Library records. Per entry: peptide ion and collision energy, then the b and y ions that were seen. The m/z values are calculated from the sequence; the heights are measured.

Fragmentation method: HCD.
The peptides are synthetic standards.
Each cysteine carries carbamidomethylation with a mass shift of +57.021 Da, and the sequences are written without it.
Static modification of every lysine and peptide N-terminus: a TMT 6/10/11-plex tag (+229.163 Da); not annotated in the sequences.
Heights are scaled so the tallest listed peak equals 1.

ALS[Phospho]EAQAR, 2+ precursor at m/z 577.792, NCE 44
175.119;1.000 "y1"
301.207;0.680 "b1"
445.252;0.580 "y4"
414.291;0.290 "b2"
246.156;0.190 "y2"
574.294;0.130 "y5"
374.215;0.070 "y3"
710.332;0.020 "b4"

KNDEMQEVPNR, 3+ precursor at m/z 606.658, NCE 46
408.753;1.000 "b3 2+"
175.119;0.690 "y1"
473.274;0.650 "b4 2+"
386.215;0.490 "y3"
602.823;0.420 "b6 2+"
485.283;0.410 "y4"
538.794;0.350 "b5 2+"
1002.467;0.210 "y8"
667.345;0.160 "b7 2+"
873.425;0.150 "y7"
816.498;0.120 "b3"
614.326;0.110 "y5"
742.384;0.100 "y6"
945.541;0.080 "b4"
1076.581;0.070 "b5"
1231.537;0.070 "y10"
289.162;0.060 "y2"
294.218;0.040 "b1 2+"
351.239;0.040 "b2 2+"
1117.494;0.040 "y9"
587.428;0.030 "b1"
1204.640;0.020 "b6"
193.611;0.010 "y3 2+"

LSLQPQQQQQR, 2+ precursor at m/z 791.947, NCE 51
430.286;1.000 "b2"
343.254;0.680 "b1"
175.119;0.370 "y1"
543.370;0.370 "b3"
671.429;0.260 "b4"
303.178;0.070 "y2"
912.465;0.050 "y7"
431.236;0.030 "y3"
559.295;0.030 "y4"
687.353;0.020 "y5"
815.412;0.010 "y6"